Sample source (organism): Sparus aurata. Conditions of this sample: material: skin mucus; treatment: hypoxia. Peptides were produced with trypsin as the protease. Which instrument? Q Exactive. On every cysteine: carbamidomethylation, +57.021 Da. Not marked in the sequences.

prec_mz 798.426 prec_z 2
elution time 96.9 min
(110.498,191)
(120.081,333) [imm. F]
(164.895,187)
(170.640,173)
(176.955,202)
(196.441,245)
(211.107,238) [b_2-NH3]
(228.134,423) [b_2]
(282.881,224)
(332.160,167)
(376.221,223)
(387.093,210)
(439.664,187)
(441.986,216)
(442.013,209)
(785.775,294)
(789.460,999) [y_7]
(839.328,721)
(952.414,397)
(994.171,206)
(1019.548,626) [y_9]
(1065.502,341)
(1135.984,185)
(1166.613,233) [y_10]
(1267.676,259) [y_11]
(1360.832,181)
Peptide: VQTTFTEPLYAGLR [0.65]; alternatively VQTTFTEPLYAGIR [0.25]
I/L variants: identical fragment masses.
Neutral mass: 1594.837 Da